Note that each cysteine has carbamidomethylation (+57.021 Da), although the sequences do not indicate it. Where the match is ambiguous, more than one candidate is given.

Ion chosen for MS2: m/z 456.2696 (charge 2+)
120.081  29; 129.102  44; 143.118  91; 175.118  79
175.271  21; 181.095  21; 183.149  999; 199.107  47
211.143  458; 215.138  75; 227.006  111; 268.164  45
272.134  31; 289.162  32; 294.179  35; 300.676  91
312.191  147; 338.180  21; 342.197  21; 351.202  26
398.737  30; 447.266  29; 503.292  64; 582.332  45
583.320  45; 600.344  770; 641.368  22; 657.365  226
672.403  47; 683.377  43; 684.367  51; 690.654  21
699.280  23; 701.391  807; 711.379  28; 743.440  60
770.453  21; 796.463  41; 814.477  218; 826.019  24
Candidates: {"PITPTLNR": "99%"}
Chemical formula: C40H70N12O12 | Monoisotopic mass: 910.5236 Da | Precursor mass error: +1.1 ppm | Matched intensity: 83% | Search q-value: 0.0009 | Protein match: Alpha-S2-casein (CSN1S2, P02663) | Measured neutral mass: 910.525 Da | Cleavage: one end was not made by the enzyme | Stretches of unproven order: T5-L6
What each peak is:
y1	175.118
TP-H2O internal	181.095
a2	183.149
TP internal	199.107
b2	211.143
IT internal	215.138
y2-NH3	272.134
y2	289.162
b3-H2O	294.179
y5²⁺	300.676
b3	312.191
y6-H2O²⁺	342.197
y6²⁺	351.202
y7-H2O²⁺	398.737
prec-H2O²⁺	447.266
y4	503.292
y5-H2O	582.332
y5-NH3	583.320
y5	600.344
y6-H2O	683.377
y6-NH3	684.367
y6	701.391
y7-H2O	796.463
y7	814.477

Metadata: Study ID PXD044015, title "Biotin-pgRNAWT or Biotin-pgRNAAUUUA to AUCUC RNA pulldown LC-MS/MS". Derived from Homo sapiens. Biotinylated pgRNA (wild type or ARE mutant) on streptavidin beads incubated with cell lysate, eluted with biotin; urea digestion, C18 StageTip desalting; Orbitrap Exploris 480 with FAIMS Pro, DDA proteomics. Sample details: material: cell lysate; extract: RNA pulldown eluate (biotinylated pgRNA bait). Digest: trypsin. Mass spectrometer: Orbitrap Exploris 480. Fragmentation method: HCD.